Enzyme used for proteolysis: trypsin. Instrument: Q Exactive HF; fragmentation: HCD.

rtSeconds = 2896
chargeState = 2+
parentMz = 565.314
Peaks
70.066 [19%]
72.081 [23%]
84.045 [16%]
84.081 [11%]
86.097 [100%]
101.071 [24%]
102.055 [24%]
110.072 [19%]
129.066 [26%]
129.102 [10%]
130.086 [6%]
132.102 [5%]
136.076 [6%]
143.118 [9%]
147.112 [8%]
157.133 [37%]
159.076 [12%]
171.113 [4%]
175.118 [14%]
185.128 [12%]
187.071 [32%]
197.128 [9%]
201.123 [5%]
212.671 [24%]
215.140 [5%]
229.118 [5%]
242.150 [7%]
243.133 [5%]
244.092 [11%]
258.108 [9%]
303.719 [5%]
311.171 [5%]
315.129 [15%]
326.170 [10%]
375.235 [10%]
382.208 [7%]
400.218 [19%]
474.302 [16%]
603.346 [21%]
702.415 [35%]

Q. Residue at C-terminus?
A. Residue: arginine (R).

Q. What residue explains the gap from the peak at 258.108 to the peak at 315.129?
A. The match is glycine (G): gap 57.021, residue mass 57.021.

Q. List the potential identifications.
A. AGEGIVEVTVR
Match confidence: 0.99

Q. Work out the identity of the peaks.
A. {"imm(V)": 72.081, "imm(E-H2O)": 84.045, "imm(L/I)": 86.097, "a2": 101.071, "imm(E)": 102.055, "b2": 129.066, "int GI-CO": 143.118, "int GE-CO": 159.076, "int GI": 171.113, "y1": 175.118, "int GE": 187.071, "int VT": 201.123, "int VE": 229.118, "int GEG": 244.092, "b3": 258.108, "b4": 315.129, "y3": 375.235, "y4": 474.302, "y5": 603.346, "y6": 702.415}

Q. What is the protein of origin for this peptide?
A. Proline--tRNA ligase (proS, A0ABM9MRV8), residues 540 to 550.